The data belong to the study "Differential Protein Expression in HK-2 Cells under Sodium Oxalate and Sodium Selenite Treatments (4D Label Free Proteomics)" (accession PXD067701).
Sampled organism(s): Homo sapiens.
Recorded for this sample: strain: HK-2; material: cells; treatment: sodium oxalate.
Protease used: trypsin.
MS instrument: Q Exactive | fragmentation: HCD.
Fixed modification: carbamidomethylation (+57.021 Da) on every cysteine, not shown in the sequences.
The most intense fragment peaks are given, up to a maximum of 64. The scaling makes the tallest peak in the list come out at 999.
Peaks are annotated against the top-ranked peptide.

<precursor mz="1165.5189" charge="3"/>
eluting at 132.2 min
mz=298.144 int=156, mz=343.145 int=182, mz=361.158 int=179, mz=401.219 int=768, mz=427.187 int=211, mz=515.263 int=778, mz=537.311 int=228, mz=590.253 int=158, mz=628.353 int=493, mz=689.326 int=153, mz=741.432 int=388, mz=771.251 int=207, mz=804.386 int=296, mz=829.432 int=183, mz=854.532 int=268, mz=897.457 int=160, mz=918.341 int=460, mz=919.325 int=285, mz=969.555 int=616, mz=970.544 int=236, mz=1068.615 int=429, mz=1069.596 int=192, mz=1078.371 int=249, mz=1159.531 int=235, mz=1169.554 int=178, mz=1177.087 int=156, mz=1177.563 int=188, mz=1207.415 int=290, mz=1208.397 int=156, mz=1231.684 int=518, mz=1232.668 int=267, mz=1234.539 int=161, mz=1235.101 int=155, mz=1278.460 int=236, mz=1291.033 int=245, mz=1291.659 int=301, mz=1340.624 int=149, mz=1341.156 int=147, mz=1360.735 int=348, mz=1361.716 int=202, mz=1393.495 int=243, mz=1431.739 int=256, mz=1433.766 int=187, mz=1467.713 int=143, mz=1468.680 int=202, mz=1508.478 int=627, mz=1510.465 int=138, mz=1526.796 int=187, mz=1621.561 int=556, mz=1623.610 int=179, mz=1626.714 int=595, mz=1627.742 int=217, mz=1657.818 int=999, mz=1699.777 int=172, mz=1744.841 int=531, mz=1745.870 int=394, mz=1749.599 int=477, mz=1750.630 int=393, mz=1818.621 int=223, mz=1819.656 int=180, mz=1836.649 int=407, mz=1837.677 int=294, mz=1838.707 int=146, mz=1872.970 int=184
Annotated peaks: 1657.818 = y14; 515.263 = y4; 401.219 = y3; 1508.478 = b13; 969.555 = y8; 1621.561 = b14; 1744.841 = y15; 1231.684 = y10; 628.353 = y5; 918.341 = b8; 1068.615 = y9; 1750.630 = b15; 741.432 = y6; 1360.735 = y11; 1837.677 = b16; 1207.415 = b10; 919.325 = b16++; 854.532 = y7; 1431.739 = y12; 1078.371 = b9; 1393.495 = b12; 1278.460 = b11; 427.187 = PEAE internal; 771.251 = b7; 1468.680 = y25-NH3++; 829.432 = y14++; 1819.656 = b16-H2O; 590.253 = PEAEY internal; 298.144 = PEA internal
Proposed sequence: HDDSSDNFCEADDIQ(deam)SPEAEYVDLLLNPER
Assignment confidence: 50%
Alternatives: HDDSSDNFCEADDIQSPEAEYVDLLLNPER as its M+1 isotope 40%
Protein: ERO1-like protein alpha (ERO1A, Q96HE7); Position in protein: 158-187